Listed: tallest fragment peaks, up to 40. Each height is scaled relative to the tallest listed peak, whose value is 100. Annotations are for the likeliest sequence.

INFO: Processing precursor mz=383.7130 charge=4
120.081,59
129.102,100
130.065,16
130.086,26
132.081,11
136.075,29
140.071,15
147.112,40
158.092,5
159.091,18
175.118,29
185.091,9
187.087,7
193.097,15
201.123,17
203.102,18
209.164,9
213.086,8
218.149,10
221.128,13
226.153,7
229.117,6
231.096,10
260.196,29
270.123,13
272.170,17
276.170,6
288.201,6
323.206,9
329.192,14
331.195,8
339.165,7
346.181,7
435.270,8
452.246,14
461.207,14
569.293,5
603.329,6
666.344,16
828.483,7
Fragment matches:
immonium F	120.08
y1-H2O	129.10
y1-NH3	130.09
y1	147.11
a2	203.10
b2-H2O	213.09
b2	231.10
y2	260.20
int(KPP)	323.21
b4-H2O	461.21
int(PKDID)	569.29
y5	603.33
int(PPKDID)	666.34
y7	828.48
Best match: TETFKPPKDIDLK
Match confidence: fairly confident
Formula: C70H114N16O22; Intensity explained: 52%; Protein match: U3 small nucleolar RNA-associated protein 25 homolog (Utp25, Q8BTT6); Stretches of unproven order: T1-E2, T3-P6, P7-K8, D9-D11

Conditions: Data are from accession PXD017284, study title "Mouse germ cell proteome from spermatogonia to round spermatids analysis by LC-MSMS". The sample analysed here came from Mus musculus. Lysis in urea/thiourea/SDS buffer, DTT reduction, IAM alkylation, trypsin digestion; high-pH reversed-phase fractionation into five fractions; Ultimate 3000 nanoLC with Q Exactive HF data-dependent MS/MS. Sample details: material: male germ cells; fraction: fraction 2. Digest: trypsin. Run on Q Exactive HF, fragmented with HCD.